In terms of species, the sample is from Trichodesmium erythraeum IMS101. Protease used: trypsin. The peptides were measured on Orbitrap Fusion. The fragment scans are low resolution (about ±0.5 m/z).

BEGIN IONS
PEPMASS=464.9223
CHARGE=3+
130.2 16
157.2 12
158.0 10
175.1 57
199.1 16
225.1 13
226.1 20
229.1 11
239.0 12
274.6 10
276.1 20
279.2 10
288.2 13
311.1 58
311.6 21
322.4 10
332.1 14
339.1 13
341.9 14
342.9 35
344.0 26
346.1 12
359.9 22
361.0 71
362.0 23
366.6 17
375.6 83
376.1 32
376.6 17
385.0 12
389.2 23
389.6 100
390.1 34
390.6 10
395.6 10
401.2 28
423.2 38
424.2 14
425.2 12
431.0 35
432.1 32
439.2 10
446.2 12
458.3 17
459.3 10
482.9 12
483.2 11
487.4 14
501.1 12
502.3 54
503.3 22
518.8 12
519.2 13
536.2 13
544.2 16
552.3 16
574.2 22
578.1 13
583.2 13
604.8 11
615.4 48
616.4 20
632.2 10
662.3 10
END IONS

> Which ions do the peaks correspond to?
175.1 is y1 | 288.2 is y2 | 389.2 is y3 | 616.4 is y5 | 423.2 is y7²⁺ | 389.6 is b7²⁺ | 229.1 is b2-H2O

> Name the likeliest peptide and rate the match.
M(ox)VDVSTKVQTIR - firm

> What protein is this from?
Cyclic pyranopterin monophosphate synthase (moaC, Q111C2), residues 23 to 34.

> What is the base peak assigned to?
That's b7²⁺ at m/z 389.6, in other words the first 7 residues (MVDVSTK), charge 2+.

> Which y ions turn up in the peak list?
y1, y2, y3, y5 and y7.

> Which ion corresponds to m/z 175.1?
The ion observed at m/z 175.1 is y1. It represents the last residue (R), charge 1+.